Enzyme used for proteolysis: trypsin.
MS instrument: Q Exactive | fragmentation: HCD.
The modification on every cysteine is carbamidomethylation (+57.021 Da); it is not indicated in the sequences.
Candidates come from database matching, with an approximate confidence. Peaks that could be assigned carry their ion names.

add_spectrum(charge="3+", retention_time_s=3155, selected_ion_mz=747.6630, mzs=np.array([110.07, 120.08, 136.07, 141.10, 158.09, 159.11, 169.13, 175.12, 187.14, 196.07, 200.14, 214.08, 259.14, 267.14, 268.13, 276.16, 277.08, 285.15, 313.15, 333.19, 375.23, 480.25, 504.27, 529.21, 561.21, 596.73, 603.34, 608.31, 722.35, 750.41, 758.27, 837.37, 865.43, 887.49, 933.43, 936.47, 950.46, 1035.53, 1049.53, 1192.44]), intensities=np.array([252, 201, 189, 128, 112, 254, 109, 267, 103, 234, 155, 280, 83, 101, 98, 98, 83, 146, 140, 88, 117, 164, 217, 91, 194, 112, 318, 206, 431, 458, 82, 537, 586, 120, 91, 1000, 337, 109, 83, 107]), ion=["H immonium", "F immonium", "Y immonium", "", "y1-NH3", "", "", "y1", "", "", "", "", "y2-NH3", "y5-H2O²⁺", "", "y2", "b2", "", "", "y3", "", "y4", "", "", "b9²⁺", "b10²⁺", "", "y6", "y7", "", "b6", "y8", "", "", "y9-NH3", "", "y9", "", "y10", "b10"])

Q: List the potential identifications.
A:
1. M[Oxidation]ENETHYAEAVIDNGAFGTR (confidence 99%)

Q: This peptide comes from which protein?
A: Polyribonucleotide nucleotidyltransferase (pnp, Q8CJQ6), residues 1 to 20.

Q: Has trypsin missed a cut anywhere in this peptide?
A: Missed sites: 0.

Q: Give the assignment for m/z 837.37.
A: That's y8 at m/z 837.37, in other words the last 8 residues (DNGAFGTR), charge 1+.

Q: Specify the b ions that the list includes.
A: b2, b6, b9 and b10.